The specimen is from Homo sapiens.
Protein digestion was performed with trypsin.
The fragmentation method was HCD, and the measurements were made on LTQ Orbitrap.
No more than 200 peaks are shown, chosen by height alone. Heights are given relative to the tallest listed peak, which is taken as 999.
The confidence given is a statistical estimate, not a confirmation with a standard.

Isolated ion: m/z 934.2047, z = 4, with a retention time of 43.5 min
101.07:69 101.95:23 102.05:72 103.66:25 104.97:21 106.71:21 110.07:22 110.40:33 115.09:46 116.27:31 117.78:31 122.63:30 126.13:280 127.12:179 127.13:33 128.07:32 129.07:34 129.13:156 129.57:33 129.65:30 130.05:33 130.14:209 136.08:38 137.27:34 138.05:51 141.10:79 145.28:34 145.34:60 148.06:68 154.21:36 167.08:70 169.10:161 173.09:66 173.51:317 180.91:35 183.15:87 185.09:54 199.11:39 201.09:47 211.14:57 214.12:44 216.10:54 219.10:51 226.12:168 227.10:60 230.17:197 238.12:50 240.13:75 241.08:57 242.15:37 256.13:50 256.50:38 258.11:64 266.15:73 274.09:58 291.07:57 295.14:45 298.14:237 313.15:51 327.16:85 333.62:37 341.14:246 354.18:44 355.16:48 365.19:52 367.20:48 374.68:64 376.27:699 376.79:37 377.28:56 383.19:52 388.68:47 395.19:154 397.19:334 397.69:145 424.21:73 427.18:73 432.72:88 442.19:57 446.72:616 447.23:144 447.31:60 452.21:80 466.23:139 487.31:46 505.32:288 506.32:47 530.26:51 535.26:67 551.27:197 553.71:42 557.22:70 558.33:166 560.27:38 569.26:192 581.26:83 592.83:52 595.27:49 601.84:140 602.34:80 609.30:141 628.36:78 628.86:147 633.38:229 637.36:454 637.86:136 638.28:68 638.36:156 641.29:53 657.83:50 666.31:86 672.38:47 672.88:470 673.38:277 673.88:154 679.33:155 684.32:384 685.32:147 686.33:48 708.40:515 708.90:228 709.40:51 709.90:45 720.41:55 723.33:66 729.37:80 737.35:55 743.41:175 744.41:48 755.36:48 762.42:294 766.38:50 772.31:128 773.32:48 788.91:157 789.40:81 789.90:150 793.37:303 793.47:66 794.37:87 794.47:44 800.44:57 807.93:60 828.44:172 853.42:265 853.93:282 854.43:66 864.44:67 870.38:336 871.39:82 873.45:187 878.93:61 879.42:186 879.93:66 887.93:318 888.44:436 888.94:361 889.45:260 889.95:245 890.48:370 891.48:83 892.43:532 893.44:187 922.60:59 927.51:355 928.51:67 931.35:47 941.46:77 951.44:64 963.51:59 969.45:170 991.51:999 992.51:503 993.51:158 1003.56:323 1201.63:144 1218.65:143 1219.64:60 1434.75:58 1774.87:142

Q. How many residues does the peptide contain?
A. Residues: 30.

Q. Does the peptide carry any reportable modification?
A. Yes. On the peptide: a TMT 6/10/11-plex tag on the N-terminus, oxidation on M3 and a TMT 6/10/11-plex tag on K30.

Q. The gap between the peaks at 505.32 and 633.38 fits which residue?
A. Measured gap 128.06 versus residue mass 128.06: a match to glutamine (Q).

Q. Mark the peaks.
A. y1 +K[TMT6plex] (376.27); y2 +E (505.32); y3 +Q (633.38); y4 +E (762.42); y5 +Q (890.48); y6 +L (1003.56); y8 +SQ (1218.65); y13 (1774.87); y13 2+ (887.93); b3 +[TMT6plex]-SSM[Oxidation] (551.27); b4 +Q (679.33); b5 +N (793.37); b6 +V (892.43); b7 +V (991.51); b9 +PI (1201.63); y2-H2O (487.31); y4-H2O (744.41); y5-NH3 (873.45); y11-H2O 2+ (766.38); y13-H2O 2+ (878.93); y13-NH3 2+ (879.42); b5-CH4SO (729.37); b6-CH4SO (828.44); b7-CH4SO (927.51); a6 (864.44); a7 (963.51); int(PQD) (341.14); int(PQDSE) (557.22); int(PIGEGD) (569.26); imm(Q) (101.07); imm(E) (102.05); intact tag (230.17); tag reporter (126.13); tag reporter (127.12); tag reporter (127.13); tag reporter (129.13); tag reporter (130.14); y1 isotope (377.28); y2 isotope (506.32); b5 isotope (794.37); y13-NH3 2+ isotope (879.93); y13 2+ isotope (888.44); y13 2+ 2nd isotope (888.94); y13 2+ 3rd isotope (889.45); y5 isotope (891.48); b6 isotope (893.44); b7-CH4SO isotope (928.51); b7 isotope (992.51); b7 2nd isotope (993.51)

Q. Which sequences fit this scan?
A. [TMT6plex]-SSM[Oxidation]QNVVPIGEGDSVDVPQDSESQLQEQEK[TMT6plex]
Estimated probability: 0.99

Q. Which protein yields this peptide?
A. Pleckstrin homology domain-containing family A member 6 (PLEKHA6, Q9Y2H5), residues 961 to 990.